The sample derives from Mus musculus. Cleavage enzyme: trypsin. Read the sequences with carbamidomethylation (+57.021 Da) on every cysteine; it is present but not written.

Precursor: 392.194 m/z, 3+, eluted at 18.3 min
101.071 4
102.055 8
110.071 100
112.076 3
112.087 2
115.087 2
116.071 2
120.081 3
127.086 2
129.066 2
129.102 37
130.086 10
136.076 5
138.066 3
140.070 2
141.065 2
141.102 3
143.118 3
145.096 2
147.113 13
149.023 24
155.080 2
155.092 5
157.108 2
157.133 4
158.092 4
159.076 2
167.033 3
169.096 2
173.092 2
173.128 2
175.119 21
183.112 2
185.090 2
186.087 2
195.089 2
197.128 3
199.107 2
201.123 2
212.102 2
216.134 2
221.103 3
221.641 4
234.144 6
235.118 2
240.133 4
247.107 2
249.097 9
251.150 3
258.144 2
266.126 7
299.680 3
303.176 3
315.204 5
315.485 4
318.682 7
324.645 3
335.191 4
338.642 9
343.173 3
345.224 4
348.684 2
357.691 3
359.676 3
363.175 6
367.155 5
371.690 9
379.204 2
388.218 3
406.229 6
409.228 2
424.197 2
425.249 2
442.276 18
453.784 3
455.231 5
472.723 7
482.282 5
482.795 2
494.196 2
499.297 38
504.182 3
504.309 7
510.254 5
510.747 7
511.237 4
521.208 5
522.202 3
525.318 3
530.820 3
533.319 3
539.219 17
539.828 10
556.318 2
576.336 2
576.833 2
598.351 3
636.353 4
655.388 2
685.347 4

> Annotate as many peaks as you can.
m/z 175.119: y1+
m/z 345.224: y3+
m/z 442.276: y4+
m/z 221.641: y4++
m/z 499.297: y5+
m/z 636.353: y6+
m/z 318.682: y6++
m/z 455.231: y9++
m/z 266.126: b2+
m/z 539.219: b5+
m/z 338.642: b6++
m/z 367.155: b7++
m/z 157.108: y1-H2O+
m/z 158.092: y1-NH3+
m/z 425.249: y4-NH3+
m/z 510.254: y10-H2O++
m/z 510.747: y10-NH3++
m/z 249.097: b2-NH3+
m/z 521.208: b5-H2O+
m/z 127.086: internal GP-CO
m/z 155.080: internal GP
m/z 186.087: internal QG
m/z 195.089: internal HG
m/z 212.102: internal GPG
m/z 101.071: Imm-Q
m/z 102.055: Imm-E
m/z 110.071: Imm-H
m/z 112.087: Imm-R-NH3

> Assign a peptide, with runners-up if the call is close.
  HQGSEHGPGLR (prob. 99%)